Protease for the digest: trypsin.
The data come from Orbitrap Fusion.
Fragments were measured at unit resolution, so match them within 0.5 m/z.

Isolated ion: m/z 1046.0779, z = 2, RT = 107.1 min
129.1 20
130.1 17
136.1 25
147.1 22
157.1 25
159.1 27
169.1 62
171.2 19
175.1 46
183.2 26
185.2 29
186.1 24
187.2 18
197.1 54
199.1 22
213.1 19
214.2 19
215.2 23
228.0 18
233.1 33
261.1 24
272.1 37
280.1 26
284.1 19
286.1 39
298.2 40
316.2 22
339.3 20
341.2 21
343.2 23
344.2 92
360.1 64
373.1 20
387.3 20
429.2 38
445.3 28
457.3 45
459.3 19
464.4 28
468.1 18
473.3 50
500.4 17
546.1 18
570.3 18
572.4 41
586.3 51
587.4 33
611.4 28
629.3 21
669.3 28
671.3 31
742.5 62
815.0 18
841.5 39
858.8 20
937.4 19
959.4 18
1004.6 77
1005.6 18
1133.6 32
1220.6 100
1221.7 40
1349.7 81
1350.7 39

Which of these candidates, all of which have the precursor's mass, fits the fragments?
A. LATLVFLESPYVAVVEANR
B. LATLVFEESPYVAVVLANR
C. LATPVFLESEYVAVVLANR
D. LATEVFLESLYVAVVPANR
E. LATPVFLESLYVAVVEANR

Answer: C

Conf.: 99%
Fragment annotation:
* 136.1 = imm(Y)
* 157.1 = a2 or y1-H2O
* 175.1 = y1
* 185.2 = b2
* 272.1 = y2-NH3
* 286.1 = b3
* 343.2 = y3-NH3
* 360.1 = y3
* 464.4 = b5-H2O
* 473.3 = y4
* 572.4 = y5
* 611.4 = b6-H2O
* 629.3 = b6
* 671.3 = y6
* 742.5 = y7 or b7
* 841.5 = y8
* 1004.6 = y9
* 1005.6 = y9 M+1
* 1133.6 = y10
* 1220.6 = y11
* 1221.7 = y11 M+1
* 1349.7 = y12
* 1350.7 = y12 M+1